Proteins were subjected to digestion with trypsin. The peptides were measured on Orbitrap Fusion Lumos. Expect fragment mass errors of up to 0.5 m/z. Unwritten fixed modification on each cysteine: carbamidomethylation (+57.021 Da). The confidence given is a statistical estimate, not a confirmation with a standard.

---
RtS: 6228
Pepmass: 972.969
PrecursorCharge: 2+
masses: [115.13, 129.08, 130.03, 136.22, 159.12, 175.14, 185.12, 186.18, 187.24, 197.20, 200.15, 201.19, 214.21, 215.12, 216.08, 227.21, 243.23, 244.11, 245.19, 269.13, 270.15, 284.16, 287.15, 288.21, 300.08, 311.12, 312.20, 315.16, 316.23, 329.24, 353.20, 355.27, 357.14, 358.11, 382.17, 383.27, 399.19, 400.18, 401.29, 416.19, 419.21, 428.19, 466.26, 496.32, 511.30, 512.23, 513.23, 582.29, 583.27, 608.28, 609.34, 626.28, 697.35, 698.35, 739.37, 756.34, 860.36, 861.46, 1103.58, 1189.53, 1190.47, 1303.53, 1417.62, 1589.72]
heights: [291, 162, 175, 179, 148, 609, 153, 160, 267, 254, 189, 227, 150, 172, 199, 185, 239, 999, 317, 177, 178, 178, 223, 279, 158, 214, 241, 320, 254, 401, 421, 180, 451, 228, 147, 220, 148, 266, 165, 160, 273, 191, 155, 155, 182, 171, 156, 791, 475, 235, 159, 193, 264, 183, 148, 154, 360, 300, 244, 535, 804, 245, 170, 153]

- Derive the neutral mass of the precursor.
  By the relation M = (m/z − 1.00728) × 2, M is 1943.923 Da.

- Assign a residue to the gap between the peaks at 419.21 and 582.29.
  The residue matching the gap of 163.08 is tyrosine (Y), residue mass 163.06.

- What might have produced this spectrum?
  GGEIATNLSELYDYMIR
Confidence: 99%

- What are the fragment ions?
  y1 +R (175.14); y2 +I (288.21); y3 +M (419.21); y4 +Y (582.29); y5 +D (697.35); y6 +Y (860.36); y9 +SEL (1189.53); b2 +GG (115.13); b3 +E (244.11); b4 +I (357.14); b5 +A (428.19); b8 +TNL (756.34); y2-18 (270.15); b6-18 (511.30); b7-17 (626.28); b8-17 (739.37); a3 (216.08); a4 (329.24); a5 (400.18); imm(Y) (136.22)

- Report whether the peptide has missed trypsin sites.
  None were missed.

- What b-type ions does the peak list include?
  b2, b3, b4, b5 and b8.

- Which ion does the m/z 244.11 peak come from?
  mz=244.11; ion=b3; description=the first 3 residues (GGE), charge 1+

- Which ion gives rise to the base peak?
  The signal at m/z 244.11 is annotated b3: the first 3 residues (GGE), charge 1+.